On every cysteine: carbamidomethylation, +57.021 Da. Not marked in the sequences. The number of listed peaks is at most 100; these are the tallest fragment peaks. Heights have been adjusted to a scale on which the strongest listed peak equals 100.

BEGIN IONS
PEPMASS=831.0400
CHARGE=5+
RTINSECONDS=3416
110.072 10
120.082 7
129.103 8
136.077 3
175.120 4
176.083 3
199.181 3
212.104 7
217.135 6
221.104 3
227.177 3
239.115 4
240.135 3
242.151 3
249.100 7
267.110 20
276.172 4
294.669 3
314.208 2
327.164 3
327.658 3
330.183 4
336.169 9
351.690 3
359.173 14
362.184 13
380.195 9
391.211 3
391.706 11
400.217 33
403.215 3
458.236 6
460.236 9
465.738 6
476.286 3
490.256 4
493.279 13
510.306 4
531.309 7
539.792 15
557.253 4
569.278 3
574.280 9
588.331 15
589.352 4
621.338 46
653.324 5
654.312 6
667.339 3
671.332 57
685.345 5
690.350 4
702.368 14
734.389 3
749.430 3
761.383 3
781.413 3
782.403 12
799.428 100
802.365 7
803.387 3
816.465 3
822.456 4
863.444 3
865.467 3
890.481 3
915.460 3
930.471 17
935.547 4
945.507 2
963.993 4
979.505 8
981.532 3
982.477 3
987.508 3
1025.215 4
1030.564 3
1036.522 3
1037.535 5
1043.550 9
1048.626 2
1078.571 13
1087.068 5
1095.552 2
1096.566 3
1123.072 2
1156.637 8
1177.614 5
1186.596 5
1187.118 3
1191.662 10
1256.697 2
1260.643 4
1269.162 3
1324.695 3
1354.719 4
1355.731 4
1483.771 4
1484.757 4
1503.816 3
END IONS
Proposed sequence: HELLQPFNVLYEKEGEFVAQFKFTVLLMPNGPM(ox)RI
Confidence: 0.75
Not ruled out: HELLQPFNVLYEKEGEFVAQFKFTVLLM(ox)PNGPMRI - 0.15
Protein: Proliferation-associated protein 2G4 (PA2G4, Q9UQ80) | Residues: 299-333
Marked peaks, taking the likeliest candidate:
| m/z | ion |
|---|---|
| 110.07 | Imm-H |
| 120.08 | Imm-F |
| 136.08 | Imm-Y |
| 239.12 | a2 |
| 249.10 | b2-H2O |
| 267.11 | b2 |
| 314.21 | int TVL |
| 359.17 | int PFN |
| 362.18 | b3-H2O |
| 380.20 | b3 |
| 476.29 | int KFTV |
| 490.26 | b8 2+ |
| 493.28 | b4 |
| 539.79 | b9 2+ |
| 621.34 | b5 |
| 734.39 | int PFNVLY |
| 865.47 | b7 |
| 890.48 | y15 2+ |
| 945.51 | y16-H2O 2+ |
| 963.99 | b16 2+ |
| 979.51 | b8 |
| 981.53 | y17-NH3 2+ |
| 987.51 | y25 3+ |
| 1025.22 | y26 3+ |
| 1030.56 | y18-H2O 2+ |
| 1037.54 | b17 2+ |
| 1078.57 | b9 |
| 1087.07 | b18 2+ |
| 1177.61 | y20 2+ |
| 1186.60 | b20 2+ |
| 1191.66 | b10 |
| 1256.70 | y11 |
| 1354.72 | b11 |
| 1355.73 | b11 isotope |
| 1483.77 | b12 |

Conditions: The specimen is from Homo sapiens. The method of fragmentation was HCD.